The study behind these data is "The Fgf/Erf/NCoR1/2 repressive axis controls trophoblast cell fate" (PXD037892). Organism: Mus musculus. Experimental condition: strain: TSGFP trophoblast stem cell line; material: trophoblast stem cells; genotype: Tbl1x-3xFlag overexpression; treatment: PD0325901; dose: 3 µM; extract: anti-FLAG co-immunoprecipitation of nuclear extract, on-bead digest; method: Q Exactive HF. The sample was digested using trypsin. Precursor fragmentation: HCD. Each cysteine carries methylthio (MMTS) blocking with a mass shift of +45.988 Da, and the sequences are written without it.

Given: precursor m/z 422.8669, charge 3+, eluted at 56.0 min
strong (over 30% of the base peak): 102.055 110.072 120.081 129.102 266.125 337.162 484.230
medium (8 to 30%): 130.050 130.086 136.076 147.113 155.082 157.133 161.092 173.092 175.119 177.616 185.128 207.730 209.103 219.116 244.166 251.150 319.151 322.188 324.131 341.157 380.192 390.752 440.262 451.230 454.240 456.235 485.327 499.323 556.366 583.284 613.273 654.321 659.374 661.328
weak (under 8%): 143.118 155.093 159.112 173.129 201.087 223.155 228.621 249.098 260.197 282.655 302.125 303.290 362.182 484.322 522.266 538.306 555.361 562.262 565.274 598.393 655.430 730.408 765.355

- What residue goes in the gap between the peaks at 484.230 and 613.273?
  gap=129.043; residue=glutamate (E); residue mass=129.043

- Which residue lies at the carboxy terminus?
  N (asparagine).

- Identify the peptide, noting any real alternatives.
  HQAFEAELHAN
Confidence: 99%

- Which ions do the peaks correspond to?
  120.081 [imm F], 110.072 [imm H], 102.055 [imm E], 337.162 [b(3)], 266.125 [b(2)], 484.230 [b(4)], 319.151 [b(3)-18], 341.157 [y(3)], 613.273 [b(5)], 251.150 [int. LH], 454.240 [y(4)], 654.321 [y(6)], 209.103 [int. HA], 583.284 [y(5)], 451.230 [int. AELH], 456.235 [a(4)], 380.192 [int. ELH], 324.131 [y(3)-17], 173.092 [int. EA-28], 322.188 [int. LHA], 362.182 [int. ELH-18], 249.098 [b(2)-17], 765.355 [y(7)-18], 223.155 [int. LH-28], 201.087 [int. EA]